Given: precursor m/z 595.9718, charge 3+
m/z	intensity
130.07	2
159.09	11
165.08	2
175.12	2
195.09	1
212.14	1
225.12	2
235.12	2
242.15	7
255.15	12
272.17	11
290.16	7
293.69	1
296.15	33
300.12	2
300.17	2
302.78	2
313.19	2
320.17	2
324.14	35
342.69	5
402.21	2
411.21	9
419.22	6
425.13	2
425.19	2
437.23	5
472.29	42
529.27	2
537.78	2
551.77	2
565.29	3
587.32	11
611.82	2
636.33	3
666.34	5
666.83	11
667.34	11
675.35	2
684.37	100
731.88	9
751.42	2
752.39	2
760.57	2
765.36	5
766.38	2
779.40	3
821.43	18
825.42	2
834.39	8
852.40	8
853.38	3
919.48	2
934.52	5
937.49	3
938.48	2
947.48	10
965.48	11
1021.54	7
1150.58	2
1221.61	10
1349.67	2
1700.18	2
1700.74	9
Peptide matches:
  HWLQAESLHPDSLPR [0.99]
Mods: none | Molecular formula: C80H120N24O23 | Calculated monoisotopic mass: 1784.8958 Da | Error: -1.3 ppm | Matched intensity: 88% | Bond coverage: 12 of 14 | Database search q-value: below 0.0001 | Protein match: Titin (sls, Q9I7U4) | Protein's organism: Drosophila melanogaster | Stretches of unproven order: H1-W2, S12-L13
Assignments:
684.37 y6
472.29 y4
324.14 b2
296.15 a2
821.43 y7
255.15 y2-NH3
587.32 y5
965.48 b8
159.09 Imm-W
667.34 y6-NH3
272.17 y2
666.83 y12-NH3 2+
1221.61 y11
947.48 b8-H2O
411.21 y7 2+
731.88 y13 2+
834.39 b7-H2O
852.40 b7
1021.54 y9
242.15 internal LQ
419.22 b3-H2O
342.69 y6 2+
437.23 b3
666.34 y12-H2O 2+
765.36 b6
934.52 y8
636.33 b5
937.49 a8
565.29 b4
300.17 internal WL
402.21 y7-H2O 2+
1150.58 y10
1349.67 y12
675.35 y12 2+
313.19 internal LQA
235.12 internal HP
175.12 y1
300.12 internal PDS
551.77 b9 2+

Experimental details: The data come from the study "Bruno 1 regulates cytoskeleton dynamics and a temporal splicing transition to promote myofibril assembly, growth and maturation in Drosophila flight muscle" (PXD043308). Derived from Drosophila melanogaster. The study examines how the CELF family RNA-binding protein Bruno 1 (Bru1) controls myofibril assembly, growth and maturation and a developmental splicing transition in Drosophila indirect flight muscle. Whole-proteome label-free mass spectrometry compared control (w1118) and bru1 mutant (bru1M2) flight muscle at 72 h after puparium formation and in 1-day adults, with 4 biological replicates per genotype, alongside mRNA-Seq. Protease for the digest: trypsin. MS instrument: Q Exactive HF | fragmentation: HCD.